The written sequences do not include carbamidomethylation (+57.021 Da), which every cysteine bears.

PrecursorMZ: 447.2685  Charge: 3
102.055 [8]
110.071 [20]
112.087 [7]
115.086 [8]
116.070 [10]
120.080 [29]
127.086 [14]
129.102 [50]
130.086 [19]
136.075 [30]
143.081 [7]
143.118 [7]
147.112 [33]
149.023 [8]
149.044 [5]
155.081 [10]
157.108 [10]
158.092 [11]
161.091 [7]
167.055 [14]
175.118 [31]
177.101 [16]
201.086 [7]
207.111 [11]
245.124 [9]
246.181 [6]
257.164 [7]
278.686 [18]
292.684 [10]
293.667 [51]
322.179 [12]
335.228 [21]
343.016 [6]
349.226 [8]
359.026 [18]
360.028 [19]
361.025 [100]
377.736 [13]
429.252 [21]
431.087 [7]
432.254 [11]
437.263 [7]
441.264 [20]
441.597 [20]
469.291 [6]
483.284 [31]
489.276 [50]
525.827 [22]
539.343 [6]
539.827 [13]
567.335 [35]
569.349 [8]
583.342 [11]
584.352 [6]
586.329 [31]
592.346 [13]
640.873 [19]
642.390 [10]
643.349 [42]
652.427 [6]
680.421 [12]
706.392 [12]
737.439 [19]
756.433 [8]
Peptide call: RRLSALGPGGLSR
Confidence in the match: 0.80
Close rivals: RRISALGPGGLSR - 0.15
Leucine and isoleucine cannot be told apart here.
Interpreted peaks for the leading candidate:
y1: 175.118
y4: 432.254
y5: 489.276
y6: 586.329
y6^2: 293.667
y7: 643.349
y7^2: 322.179
y8: 756.433
y12^2: 592.346
b2^2: 157.108
b4^2: 257.164
b5^2: 292.684
b6^2: 349.226
b7^2: 377.736
b10^2: 483.284
b11^2: 539.827
b12^2: 583.342
y1-17: 158.092
y2-17: 245.124
b5-17: 567.335
b6-17: 680.421
b7-17: 737.439
p-18^3: 441.264
int(GP-28): 127.086
int(GP): 155.081
immonium R-17: 112.087
p-18^3 isotope: 441.597

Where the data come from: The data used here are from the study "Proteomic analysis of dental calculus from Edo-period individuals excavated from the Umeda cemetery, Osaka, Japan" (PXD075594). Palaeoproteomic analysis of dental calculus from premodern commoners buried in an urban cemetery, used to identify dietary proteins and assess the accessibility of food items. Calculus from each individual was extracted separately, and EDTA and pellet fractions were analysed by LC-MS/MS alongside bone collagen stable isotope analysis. Recorded for this sample: organism: Homo sapiens; material: dental calculus (archaeological). Digest: trypsin. The peptide ions were fragmented by HCD; the mass spectrometer was Q Exactive Plus.